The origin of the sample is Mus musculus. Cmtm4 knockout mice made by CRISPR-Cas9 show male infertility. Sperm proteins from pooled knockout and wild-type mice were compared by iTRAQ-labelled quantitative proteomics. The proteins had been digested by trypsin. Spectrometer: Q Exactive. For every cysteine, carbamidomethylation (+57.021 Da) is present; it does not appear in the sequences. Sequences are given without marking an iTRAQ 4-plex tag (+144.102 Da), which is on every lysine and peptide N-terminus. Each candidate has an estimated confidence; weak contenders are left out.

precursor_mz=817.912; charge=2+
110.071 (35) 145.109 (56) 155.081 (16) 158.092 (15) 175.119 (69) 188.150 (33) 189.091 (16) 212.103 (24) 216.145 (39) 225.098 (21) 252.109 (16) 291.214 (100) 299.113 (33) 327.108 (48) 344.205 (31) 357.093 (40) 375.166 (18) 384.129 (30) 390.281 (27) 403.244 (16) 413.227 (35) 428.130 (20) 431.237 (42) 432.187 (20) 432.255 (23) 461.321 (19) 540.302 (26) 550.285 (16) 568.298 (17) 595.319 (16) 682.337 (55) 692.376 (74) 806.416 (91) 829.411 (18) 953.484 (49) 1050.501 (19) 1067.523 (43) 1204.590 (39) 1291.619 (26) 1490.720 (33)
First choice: AQSHNFPNYGLSR
Conf.: confident, 99%
Lower-ranked matches: none
Molecular formula: C69[13C]3H107N22[15N]O21 | Matched intensity: 67% | Bond coverage: 9 of 12
Annotated peaks: 175.12 y(1) | 432.26 y(4) | 595.32 y(5) | 806.42 y(7) | 953.48 y(8) | 1067.52 y(9) | 1204.59 y(10) | 1291.62 y(11) | 216.15 b(1) | 344.21 b(2) | 431.24 b(3) | 568.30 b(4) | 682.34 b(5) | 829.41 b(6) | 158.09 y(1)-NH3 | 1050.50 y(9)-NH3 | 413.23 b(3)-H2O | 550.29 b(4)-H2O | 188.15 a(1) | 403.24 a(3) | 540.30 a(4) | 212.10 int. PN | 225.10 int. SH | 252.11 int. HN | 375.17 int. PNY | 432.19 int. PNYG | 110.07 imm H | 145.11 whole tag